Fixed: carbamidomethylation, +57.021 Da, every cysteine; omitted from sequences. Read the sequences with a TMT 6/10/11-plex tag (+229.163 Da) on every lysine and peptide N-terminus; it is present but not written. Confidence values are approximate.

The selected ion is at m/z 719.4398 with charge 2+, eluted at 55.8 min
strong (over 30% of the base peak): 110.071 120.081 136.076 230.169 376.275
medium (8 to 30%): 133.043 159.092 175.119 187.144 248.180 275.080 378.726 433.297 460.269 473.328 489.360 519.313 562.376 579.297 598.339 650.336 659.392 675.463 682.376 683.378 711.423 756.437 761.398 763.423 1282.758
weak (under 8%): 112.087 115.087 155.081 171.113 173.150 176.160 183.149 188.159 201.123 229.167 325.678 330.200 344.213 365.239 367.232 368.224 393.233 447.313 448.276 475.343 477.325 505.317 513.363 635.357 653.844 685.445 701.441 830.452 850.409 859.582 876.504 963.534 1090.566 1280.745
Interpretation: YADALLSVK
How sure: 0.99
Lower-ranked matches: none found
Mods: only the fixed ones
Error: +0.4 ppm
Bonds covered: 7 of 8
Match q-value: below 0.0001
Source protein: Ras GTPase-activating-like protein IQGAP2 (Iqgap2, Q3UQ44)
Location: 412-420
Species: Mus musculus
Measured neutral mass: 1436.865 Da
Matched peaks: 230.169 intact tag; 376.275 y1; 136.076 Y immonium; 579.297 b3; 763.423 b5; 650.336 b4; 562.376 y3; 675.463 y4; 859.582 y6; 963.534 b7; 393.233 b1; 475.343 y2; 365.239 a1; 876.504 b6

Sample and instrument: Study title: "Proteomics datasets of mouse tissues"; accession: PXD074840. Material from Mus musculus was analysed. Tissue lysis in RIPA, acetone precipitation, trypsin digestion, TMT11plex labelling, ZIC-HILIC glycopeptide enrichment; Vanquish Neo nanoLC, Orbitrap Exploris 240, DDA stepped HCD. Conditions of this sample: strain: C57BL/6N; sex: male and female mixed in TMT set. Digestion was done with trypsin. Instrument and fragmentation method: Orbitrap Exploris 240, HCD.